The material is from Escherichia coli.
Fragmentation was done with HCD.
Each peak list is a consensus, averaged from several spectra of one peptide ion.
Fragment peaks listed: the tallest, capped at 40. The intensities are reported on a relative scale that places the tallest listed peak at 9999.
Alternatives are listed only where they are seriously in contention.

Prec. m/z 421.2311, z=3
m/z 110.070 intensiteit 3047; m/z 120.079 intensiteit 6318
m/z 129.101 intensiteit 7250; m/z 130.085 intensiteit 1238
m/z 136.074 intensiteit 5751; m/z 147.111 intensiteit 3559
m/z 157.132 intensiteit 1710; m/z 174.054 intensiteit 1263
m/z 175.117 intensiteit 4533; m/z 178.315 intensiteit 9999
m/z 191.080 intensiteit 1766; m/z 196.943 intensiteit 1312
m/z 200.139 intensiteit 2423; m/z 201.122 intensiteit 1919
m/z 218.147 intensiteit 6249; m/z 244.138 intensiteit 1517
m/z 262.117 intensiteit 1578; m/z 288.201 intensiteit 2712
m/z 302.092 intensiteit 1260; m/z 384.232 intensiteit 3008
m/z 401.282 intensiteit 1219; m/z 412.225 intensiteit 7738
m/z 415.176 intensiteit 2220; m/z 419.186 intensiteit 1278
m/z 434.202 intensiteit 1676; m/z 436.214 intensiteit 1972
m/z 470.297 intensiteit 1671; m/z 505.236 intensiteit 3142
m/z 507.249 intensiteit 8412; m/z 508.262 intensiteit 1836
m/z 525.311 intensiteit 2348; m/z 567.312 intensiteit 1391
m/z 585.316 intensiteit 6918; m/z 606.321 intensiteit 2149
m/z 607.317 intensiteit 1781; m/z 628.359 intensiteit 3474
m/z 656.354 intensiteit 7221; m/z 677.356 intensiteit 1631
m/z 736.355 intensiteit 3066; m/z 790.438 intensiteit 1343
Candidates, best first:
  KLIDDAVAW[Dioxidation]AK, 99%
Modifications: dioxidation on W9 | Chemical formula: C57H92N14O18 | Theoretical neutral mass: 1260.6714 Da | Bond coverage: 7 of 10 | Protein match: Transaldolase B (talB, P0A870) | Species: Escherichia coli | Order not shown by the fragments: K1-D4
Peak annotations:
m/z 110.070 intensiteit 3047 = unassigned; m/z 120.079 intensiteit 6318 = unassigned
m/z 129.101 intensiteit 7250 = y1-H2O+; m/z 130.085 intensiteit 1238 = y1-NH3+
m/z 136.074 intensiteit 5751 = unassigned; m/z 147.111 intensiteit 3559 = y1+
m/z 157.132 intensiteit 1710 = unassigned; m/z 174.054 intensiteit 1263 = unassigned
m/z 175.117 intensiteit 4533 = unassigned; m/z 178.315 intensiteit 9999 = unassigned
m/z 191.080 intensiteit 1766 = unassigned; m/z 196.943 intensiteit 1312 = unassigned
m/z 200.139 intensiteit 2423 = y2-H2O+; m/z 201.122 intensiteit 1919 = y2-NH3+
m/z 218.147 intensiteit 6249 = y2+; m/z 244.138 intensiteit 1517 = unassigned
m/z 262.117 intensiteit 1578 = unassigned; m/z 288.201 intensiteit 2712 = unassigned
m/z 302.092 intensiteit 1260 = internal-DDA; m/z 384.232 intensiteit 3008 = unassigned
m/z 401.282 intensiteit 1219 = unassigned; m/z 412.225 intensiteit 7738 = unassigned
m/z 415.176 intensiteit 2220 = internal-IDDA; m/z 419.186 intensiteit 1278 = y3-NH3+
m/z 434.202 intensiteit 1676 = unassigned; m/z 436.214 intensiteit 1972 = y3+
m/z 470.297 intensiteit 1671 = b4+; m/z 505.236 intensiteit 3142 = unassigned
m/z 507.249 intensiteit 8412 = y4+; m/z 508.262 intensiteit 1836 = y4+ isotope
m/z 525.311 intensiteit 2348 = unassigned; m/z 567.312 intensiteit 1391 = b5-H2O+
m/z 585.316 intensiteit 6918 = b5+; m/z 606.321 intensiteit 2149 = y5+
m/z 607.317 intensiteit 1781 = unassigned; m/z 628.359 intensiteit 3474 = a6+
m/z 656.354 intensiteit 7221 = b6+; m/z 677.356 intensiteit 1631 = y6+
m/z 736.355 intensiteit 3066 = unassigned; m/z 790.438 intensiteit 1343 = unassigned